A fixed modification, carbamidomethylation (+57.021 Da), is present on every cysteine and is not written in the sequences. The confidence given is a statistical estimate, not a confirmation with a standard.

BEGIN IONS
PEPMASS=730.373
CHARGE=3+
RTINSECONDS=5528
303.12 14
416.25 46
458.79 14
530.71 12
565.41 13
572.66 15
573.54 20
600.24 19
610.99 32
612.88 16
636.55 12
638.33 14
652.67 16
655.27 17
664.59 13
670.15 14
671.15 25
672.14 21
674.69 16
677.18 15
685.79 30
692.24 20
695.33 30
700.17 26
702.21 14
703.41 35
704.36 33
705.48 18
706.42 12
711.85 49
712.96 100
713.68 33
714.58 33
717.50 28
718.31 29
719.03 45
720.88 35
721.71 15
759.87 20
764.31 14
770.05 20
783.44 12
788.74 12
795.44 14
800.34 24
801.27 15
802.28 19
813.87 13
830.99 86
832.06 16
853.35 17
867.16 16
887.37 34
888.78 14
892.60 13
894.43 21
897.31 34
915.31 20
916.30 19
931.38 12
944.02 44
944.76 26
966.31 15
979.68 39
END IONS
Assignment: TPGFSGADLANLMNEAAILAGR [highly likely]
Formula: C94H153N27O31S
Bond coverage: 9 of 21
Labelled peaks: 303.12 is y_3+ | 416.25 is y_4+ | 572.66 is b_12++ | 600.24 is y_6+ | 638.33 is b_13++ | 671.15 is y_7+ | 695.33 is b_14++ | 759.87 is b_15++ | 795.44 is b_16++ | 800.34 is y_8+ | 801.27 is y_8+ 13C | 830.99 is b_17++ | 887.37 is b_18++ | 944.02 is b_19++ | 979.68 is b_20++

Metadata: The enzyme used for digestion was trypsin. Fragmentation | CID. MS2 resolution: low (0.5 m/z tolerance).